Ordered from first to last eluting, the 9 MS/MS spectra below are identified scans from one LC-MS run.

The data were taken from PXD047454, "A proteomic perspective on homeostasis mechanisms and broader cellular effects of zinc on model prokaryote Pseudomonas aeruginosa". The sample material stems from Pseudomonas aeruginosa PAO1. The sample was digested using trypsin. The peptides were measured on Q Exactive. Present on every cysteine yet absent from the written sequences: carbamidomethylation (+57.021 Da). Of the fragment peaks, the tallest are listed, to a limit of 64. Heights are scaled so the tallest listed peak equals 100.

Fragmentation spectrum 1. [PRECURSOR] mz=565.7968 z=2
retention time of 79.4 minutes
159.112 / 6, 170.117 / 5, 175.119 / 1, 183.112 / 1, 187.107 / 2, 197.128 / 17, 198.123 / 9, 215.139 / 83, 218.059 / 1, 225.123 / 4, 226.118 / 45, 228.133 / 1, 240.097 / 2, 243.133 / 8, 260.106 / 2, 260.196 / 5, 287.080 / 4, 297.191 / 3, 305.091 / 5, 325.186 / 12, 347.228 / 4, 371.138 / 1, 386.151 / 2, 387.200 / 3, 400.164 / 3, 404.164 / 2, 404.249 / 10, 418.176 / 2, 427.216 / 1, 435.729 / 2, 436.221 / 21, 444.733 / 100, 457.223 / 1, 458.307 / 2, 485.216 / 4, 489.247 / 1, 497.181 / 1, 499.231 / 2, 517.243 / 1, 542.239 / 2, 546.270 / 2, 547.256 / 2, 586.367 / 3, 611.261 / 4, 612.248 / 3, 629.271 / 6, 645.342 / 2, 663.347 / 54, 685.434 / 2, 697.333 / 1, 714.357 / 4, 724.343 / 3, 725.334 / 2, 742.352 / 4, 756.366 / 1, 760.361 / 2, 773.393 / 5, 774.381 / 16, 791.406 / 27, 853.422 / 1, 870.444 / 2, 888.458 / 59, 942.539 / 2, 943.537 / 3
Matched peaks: 444.733 -> y_8++, 215.139 -> a_2, 888.458 -> y_8, 663.347 -> y_6, 226.118 -> internal-PQ, 791.406 -> y_7, 436.221 -> y_8-NH3++, 774.381 -> y_7-NH3, 325.186 -> internal-PQV, 404.249 -> y_4, 198.123 -> internal-PQ-CO, 243.133 -> b_2, 629.271 -> internal-PQVCGS, 773.393 -> y_7-H2O, 260.196 -> y_2, 305.091 -> internal-CGS, 225.123 -> b_2-H2O, 287.080 -> internal-CGS-H2O, 347.228 -> y_3, 485.216 -> internal-PQVC, 387.200 -> y_7-H2O++, 870.444 -> y_8-H2O, 435.729 -> y_8-H2O++, 418.176 -> internal-CGSL, 260.106 -> internal-VC, 547.256 -> y_5-NH3, 645.342 -> y_6-H2O, 546.270 -> y_5-H2O, 542.239 -> internal-PQVCG, 218.059 -> internal-CG, 228.133 -> internal-QV
Sequence: EIPQVCGSLK
Confidence in the match: very high
Other possibilities: none in contention
Chemical formula: C48H83N13O16S
Explained intensity: 85%
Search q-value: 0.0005
Observed mass: 1129.579 Da

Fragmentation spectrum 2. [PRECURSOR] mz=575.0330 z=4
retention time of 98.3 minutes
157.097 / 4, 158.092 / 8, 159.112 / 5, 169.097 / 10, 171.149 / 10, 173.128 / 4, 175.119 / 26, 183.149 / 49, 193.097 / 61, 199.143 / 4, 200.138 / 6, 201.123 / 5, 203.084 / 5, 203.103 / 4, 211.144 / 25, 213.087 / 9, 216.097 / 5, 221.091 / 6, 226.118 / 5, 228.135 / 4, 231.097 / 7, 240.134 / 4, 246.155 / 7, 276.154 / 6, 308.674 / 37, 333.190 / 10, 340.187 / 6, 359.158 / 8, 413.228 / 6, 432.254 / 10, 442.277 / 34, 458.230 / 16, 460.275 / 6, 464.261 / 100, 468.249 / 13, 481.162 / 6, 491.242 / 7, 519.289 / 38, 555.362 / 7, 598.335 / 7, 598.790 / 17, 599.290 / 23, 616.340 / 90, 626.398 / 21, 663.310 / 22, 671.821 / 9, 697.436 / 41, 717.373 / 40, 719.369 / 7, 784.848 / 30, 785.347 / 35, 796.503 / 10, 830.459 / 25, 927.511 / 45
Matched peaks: 616.340 -> y_6, 519.289 -> y_5, 308.674 -> y_6++, 785.347 -> b_13++ isotope, 784.848 -> b_13++, 175.119 -> y_1, 599.290 -> b_10++ isotope, 663.310 -> b_11++, 598.790 -> b_10++, 333.190 -> y_3, 171.149 -> a_2, 432.254 -> y_4, 158.092 -> y_1-NH3, 598.335 -> y_6-H2O, 246.155 -> y_2, 199.143 -> b_2
Sequence: VVEHREPSFDEQDLPSVSAR
Confidence in the match: very high
Other possibilities: none in contention
Chemical formula: C98H153N29O35
Explained intensity: 37%
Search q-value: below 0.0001
Observed mass: 2296.103 Da
Probable second peptide in the scan: GYPIEQLAEK (2+, m/z 574.30): 221.091 -> b_2, 276.154 -> y_2, 460.275 -> y_4, 717.373 -> y_6, 830.459 -> y_7, 927.511 -> y_8

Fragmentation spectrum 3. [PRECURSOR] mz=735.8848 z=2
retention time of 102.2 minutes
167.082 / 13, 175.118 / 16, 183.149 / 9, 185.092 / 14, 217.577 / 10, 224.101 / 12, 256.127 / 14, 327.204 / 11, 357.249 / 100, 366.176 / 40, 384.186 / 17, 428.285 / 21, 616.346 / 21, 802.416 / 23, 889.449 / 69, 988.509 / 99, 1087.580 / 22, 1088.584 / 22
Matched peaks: 357.249 -> y_3, 988.509 -> y_10, 889.449 -> y_9, 366.176 -> b_5-H2O, 802.416 -> y_8, 1088.584 -> y_11 isotope, 1087.580 -> y_11, 428.285 -> y_4, 616.346 -> y_6, 384.186 -> b_5, 256.127 -> internal-PSA, 185.092 -> internal-PS, 167.082 -> internal-PS-H2O
Sequence: AGPSAVVSADGMAPLK
Confidence in the match: high
Other possibilities: none in contention
Chemical formula: C63H107N17O21S
Explained intensity: 89%
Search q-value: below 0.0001
Observed mass: 1469.755 Da

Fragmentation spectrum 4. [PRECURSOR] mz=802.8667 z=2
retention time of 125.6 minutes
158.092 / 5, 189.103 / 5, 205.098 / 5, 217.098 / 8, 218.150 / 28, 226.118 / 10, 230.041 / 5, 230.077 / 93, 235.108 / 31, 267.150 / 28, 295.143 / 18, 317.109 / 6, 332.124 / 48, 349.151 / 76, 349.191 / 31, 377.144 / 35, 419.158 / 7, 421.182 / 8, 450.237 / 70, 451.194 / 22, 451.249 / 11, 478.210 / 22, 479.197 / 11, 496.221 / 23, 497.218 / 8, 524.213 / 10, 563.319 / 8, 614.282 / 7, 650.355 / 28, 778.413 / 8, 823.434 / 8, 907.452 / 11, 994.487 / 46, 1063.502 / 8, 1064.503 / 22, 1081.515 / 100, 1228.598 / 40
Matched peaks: 1081.515 -> y_10, 230.077 -> b_3, 349.151 -> a_4, 450.237 -> y_4, 994.487 -> y_9, 1228.598 -> y_11, 377.144 -> b_4, 349.191 -> y_3, 235.108 -> internal-FS, 267.150 -> internal-FF-CO, 650.355 -> y_6, 218.150 -> y_2, 496.221 -> a_5, 1064.503 -> y_10-NH3, 295.143 -> internal-FF, 907.452 -> y_8, 524.213 -> b_5, 563.319 -> y_5, 217.098 -> internal-FS-H2O, 1063.502 -> y_10-H2O, 778.413 -> y_7
Sequence: GGDFFSSEQSITMAK
Confidence in the match: very high
Other possibilities: none in contention
Chemical formula: C69H105N17O25S
Explained intensity: 79%
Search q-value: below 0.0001
Observed mass: 1603.719 Da

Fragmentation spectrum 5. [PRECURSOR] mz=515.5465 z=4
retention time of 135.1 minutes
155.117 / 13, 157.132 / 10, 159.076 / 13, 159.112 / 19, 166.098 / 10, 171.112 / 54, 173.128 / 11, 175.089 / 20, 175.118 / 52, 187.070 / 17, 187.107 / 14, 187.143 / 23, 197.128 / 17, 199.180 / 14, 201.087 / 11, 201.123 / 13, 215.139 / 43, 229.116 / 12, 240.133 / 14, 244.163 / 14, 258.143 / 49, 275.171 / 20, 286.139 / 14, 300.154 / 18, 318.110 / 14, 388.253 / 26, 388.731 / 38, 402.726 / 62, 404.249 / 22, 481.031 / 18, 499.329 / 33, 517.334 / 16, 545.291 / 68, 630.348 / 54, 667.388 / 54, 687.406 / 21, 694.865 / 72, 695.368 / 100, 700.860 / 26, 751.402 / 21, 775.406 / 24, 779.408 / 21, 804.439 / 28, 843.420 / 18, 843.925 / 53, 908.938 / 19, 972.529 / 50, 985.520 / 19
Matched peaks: 630.348 -> b_13++, 171.112 -> b_2, 972.529 -> y_9, 258.143 -> b_3, 388.253 -> y_3, 687.406 -> y_6, 275.171 -> y_2, 300.154 -> internal-IGE, 240.133 -> b_3-H2O, 286.139 -> internal-LGD
Sequence: GISVVRPGAHLGDIGEIIQK
Confidence in the match: high
Other possibilities: none in contention
Chemical formula: C91H155N27O27
Explained intensity: 23%
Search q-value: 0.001
Observed mass: 2058.157 Da

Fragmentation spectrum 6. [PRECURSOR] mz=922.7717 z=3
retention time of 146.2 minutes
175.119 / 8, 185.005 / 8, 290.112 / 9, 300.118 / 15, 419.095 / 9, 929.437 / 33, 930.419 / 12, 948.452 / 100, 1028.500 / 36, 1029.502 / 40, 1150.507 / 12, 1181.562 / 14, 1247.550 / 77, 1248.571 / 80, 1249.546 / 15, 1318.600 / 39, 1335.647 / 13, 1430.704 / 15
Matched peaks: 948.452 -> y_8, 1248.571 -> b_11, 1247.550 -> y_11, 1029.502 -> b_9 isotope, 1318.600 -> y_12, 1028.500 -> b_9, 929.437 -> b_8, 1430.704 -> b_13-H2O, 300.118 -> internal-PSD, 1150.507 -> y_10, 175.119 -> y_1
Sequence: FLHVSTDEVYGSLAPSDPAFTENNR
Confidence in the match: high
Other possibilities: none in contention
Chemical formula: C122H180N32O42
Explained intensity: 85%
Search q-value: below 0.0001
Observed mass: 2765.293 Da

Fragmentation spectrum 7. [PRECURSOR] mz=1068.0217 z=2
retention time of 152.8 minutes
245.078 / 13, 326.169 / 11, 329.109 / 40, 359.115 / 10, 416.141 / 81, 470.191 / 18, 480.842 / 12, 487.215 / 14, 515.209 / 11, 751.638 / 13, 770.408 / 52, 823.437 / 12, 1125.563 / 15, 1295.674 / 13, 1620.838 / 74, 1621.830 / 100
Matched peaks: 1621.830 -> y_14 isotope, 416.141 -> b_4, 1620.838 -> y_14, 770.408 -> y_6, 1125.563 -> y_9, 487.215 -> a_5, 1295.674 -> y_11, 245.078 -> b_2, 326.169 -> internal-PLD, 515.209 -> b_5, 359.115 -> b_3
Sequence: DENGVPLDGIAFHPYYTVK
Confidence in the match: high
Other possibilities: none in contention
Chemical formula: C99H143N23O30
Explained intensity: 81%
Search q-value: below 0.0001
Observed mass: 2134.029 Da

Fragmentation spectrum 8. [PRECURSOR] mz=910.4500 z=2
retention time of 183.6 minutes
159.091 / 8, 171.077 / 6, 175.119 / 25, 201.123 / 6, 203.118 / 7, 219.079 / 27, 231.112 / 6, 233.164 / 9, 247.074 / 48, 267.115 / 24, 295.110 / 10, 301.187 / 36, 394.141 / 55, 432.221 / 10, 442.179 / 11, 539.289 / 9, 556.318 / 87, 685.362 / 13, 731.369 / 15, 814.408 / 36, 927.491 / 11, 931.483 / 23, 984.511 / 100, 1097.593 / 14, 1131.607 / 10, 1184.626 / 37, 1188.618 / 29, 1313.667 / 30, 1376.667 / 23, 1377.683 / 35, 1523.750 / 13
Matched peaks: 984.511 -> y_9, 556.318 -> y_5, 394.141 -> b_3, 247.074 -> b_2, 1184.626 -> y_11, 814.408 -> y_7, 1313.667 -> y_12, 219.079 -> a_2, 175.119 -> y_1, 1097.593 -> y_10, 685.362 -> y_6, 927.491 -> y_8, 539.289 -> y_5-NH3, 201.123 -> internal-SL
Sequence: DMFLESLGLEEPGLNR
Confidence in the match: very high
Other possibilities: none in contention
Chemical formula: C79H126N20O27S
Explained intensity: 65%
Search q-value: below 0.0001
Observed mass: 1818.885 Da
Probable second peptide in the scan: M[Oxidation]FFGMGSLSLGELAGER (2+, m/z 909.43): 295.110 -> b_2, 432.221 -> y_4, 442.179 -> b_3, 731.369 -> y_7, 931.483 -> y_9, 1188.618 -> y_12, 1523.750 -> y_15

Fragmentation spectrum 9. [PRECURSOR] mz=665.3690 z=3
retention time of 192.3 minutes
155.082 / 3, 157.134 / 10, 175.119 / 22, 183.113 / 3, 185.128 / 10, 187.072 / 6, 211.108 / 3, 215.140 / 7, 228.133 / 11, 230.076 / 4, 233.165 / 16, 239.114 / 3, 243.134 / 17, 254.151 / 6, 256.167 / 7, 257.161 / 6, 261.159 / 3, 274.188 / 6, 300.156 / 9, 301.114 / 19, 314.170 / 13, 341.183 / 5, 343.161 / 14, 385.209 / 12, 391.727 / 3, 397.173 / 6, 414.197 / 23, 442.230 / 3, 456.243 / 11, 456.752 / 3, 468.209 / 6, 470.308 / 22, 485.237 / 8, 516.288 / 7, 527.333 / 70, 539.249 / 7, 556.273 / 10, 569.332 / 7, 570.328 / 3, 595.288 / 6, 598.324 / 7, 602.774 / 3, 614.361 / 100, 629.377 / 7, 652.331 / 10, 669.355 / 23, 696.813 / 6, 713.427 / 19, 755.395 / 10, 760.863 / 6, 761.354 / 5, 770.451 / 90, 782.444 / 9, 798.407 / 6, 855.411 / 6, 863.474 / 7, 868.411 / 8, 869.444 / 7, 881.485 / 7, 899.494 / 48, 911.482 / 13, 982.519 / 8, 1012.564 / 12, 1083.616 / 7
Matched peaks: 614.361 -> y_6, 770.451 -> y_8, 527.333 -> y_5, 899.494 -> y_9, 414.197 -> b_4, 669.355 -> b_7, 470.308 -> y_4, 175.119 -> y_1, 713.427 -> y_7, 301.114 -> internal-NDA, 243.134 -> internal-LE, 343.161 -> b_3, 911.482 -> b_9, 314.170 -> internal-ALE, 385.209 -> internal-AALE, 228.133 -> b_2, 185.128 -> internal-AI, 652.331 -> b_7-NH3, 157.134 -> internal-AI-CO, 300.156 -> internal-DAI, 782.444 -> b_8, 982.519 -> b_10, 256.167 -> internal-AIA, 1083.616 -> y_11, 598.324 -> b_6, 881.485 -> y_9-H2O, 215.140 -> internal-LE-CO, 397.173 -> b_4-NH3, 254.151 -> internal-GPV, 187.072 -> internal-DA, 257.161 -> y_2-NH3, 274.188 -> y_2, 341.183 -> internal-VSGP, 230.076 -> internal-ND, 570.328 -> a_6, 155.082 -> internal-GP, 211.108 -> b_2-NH3
Sequence: INDAIAALEALEGVSGPVVR
Confidence in the match: very high
Other possibilities: none in contention
Chemical formula: C87H148N24O29
Explained intensity: 78%
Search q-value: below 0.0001
Observed mass: 1993.085 Da